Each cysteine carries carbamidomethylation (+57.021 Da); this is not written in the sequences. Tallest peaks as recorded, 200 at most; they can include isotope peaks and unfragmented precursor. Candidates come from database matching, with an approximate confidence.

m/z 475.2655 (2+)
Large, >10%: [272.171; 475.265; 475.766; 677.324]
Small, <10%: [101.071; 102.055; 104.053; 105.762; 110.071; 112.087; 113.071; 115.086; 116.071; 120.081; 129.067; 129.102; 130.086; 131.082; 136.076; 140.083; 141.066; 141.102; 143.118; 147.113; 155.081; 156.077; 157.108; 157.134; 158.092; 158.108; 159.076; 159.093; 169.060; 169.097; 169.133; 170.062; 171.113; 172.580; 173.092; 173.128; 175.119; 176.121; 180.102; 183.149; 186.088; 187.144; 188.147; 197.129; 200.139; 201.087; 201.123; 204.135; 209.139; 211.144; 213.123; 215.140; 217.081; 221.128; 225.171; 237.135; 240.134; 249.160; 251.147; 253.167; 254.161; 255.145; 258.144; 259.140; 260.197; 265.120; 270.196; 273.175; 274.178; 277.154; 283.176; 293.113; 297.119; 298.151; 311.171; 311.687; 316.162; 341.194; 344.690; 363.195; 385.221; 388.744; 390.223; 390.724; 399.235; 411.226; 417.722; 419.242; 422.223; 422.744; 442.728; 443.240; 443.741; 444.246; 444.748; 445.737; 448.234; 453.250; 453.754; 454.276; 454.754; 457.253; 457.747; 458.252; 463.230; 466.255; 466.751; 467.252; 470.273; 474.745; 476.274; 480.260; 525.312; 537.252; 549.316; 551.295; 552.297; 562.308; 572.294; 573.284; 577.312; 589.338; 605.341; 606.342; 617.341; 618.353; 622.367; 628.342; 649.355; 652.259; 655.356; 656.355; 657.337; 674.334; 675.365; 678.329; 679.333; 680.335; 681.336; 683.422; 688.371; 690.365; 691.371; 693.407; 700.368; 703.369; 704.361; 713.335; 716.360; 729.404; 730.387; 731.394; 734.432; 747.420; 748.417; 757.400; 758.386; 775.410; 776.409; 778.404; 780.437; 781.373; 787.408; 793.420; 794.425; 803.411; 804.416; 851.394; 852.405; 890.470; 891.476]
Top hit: RLEAFGTR [99%]
Calculated monoisotopic mass: 948.5141 Da
Explained intensity: 53%
Cleavages seen: 6 of 7
Precursor neutral mass: 948.516 Da
Residues whose order the peaks leave open: G6-T7
Fragment ions: 475.265 is precursor^2; 475.766 is precursor^2+i; 175.119 is y1; 466.751 is precursor-NH3^2; 467.252 is precursor-NH3^2+i; 793.420 is y7; 120.081 is imm. F; 775.410 is b7; 158.092 is y1-NH3; 680.335 is y6; 112.087 is imm. R-NH3; 157.108 is y1-H2O; 551.295 is y5; 617.341 is b5; 794.425 is y7+i; 102.055 is imm. E; 399.235 is b3; 466.255 is precursor-H2O^2; 453.250 is b4-NH3; 776.409 is b7+i; 470.273 is b4; 259.140 is y2-NH3; 681.336 is y6+i; 316.162 is y3-NH3; 757.400 is b7-H2O; 480.260 is y4; 656.355 is b6-H2O; 657.337 is b6-NH3; 176.121 is y1+i; 758.386 is b7-NH3; 552.297 is y5+i; 270.196 is b2; 253.167 is b2-NH3; 463.230 is y4-NH3
Probably mixed in: GLSAPAIHGK, 2+, precursor 475.78. Ions: 147.113 is y1; 171.113 is b2; 204.135 is y2; 258.144 is b3; 341.194 is y3; 454.276 is y4; 525.312 is y5; 622.367 is y6; 693.407 is y7; 747.420 is b8; 780.437 is y8

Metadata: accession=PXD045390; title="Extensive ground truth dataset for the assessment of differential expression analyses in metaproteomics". The proteins had been digested by trypsin. Fragmentation was carried out by HCD, with Orbitrap Exploris 480 as the instrument.